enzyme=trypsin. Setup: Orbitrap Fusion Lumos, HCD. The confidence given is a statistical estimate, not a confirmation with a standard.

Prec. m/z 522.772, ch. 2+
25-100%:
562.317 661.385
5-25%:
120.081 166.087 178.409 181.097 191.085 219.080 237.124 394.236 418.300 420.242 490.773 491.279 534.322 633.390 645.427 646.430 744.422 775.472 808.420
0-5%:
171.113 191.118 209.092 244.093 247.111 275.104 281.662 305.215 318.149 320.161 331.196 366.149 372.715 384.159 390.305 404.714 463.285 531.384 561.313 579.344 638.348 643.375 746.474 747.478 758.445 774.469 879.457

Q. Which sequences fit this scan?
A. (+304.21)-DAAVM(+15.99)AF
Match probability: 0.99

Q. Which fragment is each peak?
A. imm F 120.081, y1 166.087, AV internal 171.113, M(+15.99)A-28 internal 191.085, M(+15.99)A internal 219.080, y2 237.124, VM(+15.99) internal 247.111, cleaved tag 305.215, AVM(+15.99) internal 318.149, y3-64 320.161, y3-18 366.149, y3 384.159, b1 420.242, a2 463.285, parent-64(2+) 490.773, b2 491.279, a3 534.322, b3 562.317, a4 633.390, b4-18 643.375, b4 661.385, b5-64 744.422, b5 808.420, b6 879.457

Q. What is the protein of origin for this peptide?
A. Importin subunit beta-1 (KPNB1, Q14974), residues 384 to 390.

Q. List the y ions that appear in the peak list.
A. y1, y2 and y3.